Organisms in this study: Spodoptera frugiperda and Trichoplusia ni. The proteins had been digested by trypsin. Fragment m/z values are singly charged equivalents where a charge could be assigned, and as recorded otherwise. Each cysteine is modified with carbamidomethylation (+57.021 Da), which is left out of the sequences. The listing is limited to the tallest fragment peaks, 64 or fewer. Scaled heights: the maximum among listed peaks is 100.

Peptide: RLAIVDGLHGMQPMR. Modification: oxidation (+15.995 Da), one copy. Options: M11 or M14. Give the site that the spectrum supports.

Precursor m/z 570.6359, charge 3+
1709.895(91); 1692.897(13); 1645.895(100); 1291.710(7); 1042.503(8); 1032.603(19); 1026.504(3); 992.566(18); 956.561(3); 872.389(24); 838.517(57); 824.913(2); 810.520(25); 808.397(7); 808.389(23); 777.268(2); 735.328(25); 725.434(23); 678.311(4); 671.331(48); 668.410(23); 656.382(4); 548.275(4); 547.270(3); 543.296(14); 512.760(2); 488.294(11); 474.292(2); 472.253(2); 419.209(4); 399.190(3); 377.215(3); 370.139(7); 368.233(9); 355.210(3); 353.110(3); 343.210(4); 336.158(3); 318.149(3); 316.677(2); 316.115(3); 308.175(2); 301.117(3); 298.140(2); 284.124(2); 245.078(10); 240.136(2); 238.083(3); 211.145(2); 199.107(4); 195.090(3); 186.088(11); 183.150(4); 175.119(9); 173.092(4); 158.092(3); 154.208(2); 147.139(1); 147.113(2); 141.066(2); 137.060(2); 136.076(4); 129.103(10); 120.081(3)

M14 is the site: RLAIVDGLHGMQPM(+15.99)R. Ion(s) y_3 at 419.209, y_4 at 547.270 and b_12 at 1291.710: match for M14, no match for M11.

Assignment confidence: 0.99
Peak assignments:
mz,ion
158.092,y_1-17
175.119,y_1
308.175,GLH internal
355.210,y_3-64
419.209,y_3
488.294,b_9^2
547.270,y_4
668.410,b_6
671.331,y_6-64
678.311,y_5
725.434,b_7
735.328,y_6
808.389,y_7-64
810.520,a_8
838.517,b_8
872.389,y_7
1032.603,b_10
1042.503,y_9
1291.710,b_12
1709.895,prec